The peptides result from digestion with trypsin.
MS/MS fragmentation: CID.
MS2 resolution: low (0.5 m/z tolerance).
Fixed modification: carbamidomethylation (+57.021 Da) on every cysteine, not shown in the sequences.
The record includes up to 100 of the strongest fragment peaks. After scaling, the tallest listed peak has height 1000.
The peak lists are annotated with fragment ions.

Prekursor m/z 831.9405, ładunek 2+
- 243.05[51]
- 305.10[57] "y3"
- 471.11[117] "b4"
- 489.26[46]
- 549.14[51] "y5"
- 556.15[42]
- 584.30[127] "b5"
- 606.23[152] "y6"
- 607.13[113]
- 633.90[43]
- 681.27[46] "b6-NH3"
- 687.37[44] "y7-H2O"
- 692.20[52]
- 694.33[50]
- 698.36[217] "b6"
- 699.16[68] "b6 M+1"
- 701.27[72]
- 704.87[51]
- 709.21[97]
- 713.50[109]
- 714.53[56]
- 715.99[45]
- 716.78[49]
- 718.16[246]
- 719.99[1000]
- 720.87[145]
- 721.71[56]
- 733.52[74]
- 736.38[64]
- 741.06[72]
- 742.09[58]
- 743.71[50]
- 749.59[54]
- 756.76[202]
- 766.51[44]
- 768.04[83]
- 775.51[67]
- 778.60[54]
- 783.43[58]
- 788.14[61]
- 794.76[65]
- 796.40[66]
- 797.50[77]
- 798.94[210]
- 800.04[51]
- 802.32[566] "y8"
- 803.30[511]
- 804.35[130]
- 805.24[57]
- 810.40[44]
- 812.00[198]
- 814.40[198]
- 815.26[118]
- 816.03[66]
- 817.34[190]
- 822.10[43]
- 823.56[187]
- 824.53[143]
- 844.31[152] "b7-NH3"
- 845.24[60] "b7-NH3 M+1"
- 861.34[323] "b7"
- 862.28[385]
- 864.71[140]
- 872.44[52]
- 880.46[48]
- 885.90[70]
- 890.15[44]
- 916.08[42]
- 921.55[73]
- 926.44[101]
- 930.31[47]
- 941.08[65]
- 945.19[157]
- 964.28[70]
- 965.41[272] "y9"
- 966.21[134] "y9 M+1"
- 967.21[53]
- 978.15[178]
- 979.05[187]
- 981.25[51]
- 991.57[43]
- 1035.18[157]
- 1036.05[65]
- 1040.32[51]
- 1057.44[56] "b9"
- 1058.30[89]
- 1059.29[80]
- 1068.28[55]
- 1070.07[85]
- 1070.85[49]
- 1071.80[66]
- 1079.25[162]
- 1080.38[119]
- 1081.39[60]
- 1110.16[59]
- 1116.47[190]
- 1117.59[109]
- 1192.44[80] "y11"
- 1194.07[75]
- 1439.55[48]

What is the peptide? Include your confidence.
DILEINYPVGPFGTK (0.99)

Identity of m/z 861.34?
You are looking at b7 at m/z 861.34, which corresponds to the first 7 residues (DILEINY), charge 1+.

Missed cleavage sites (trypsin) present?
Zero.

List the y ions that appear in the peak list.
y3, y5, y6, y8, y9 and y11.

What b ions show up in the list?
b4, b5, b6, b7 and b9.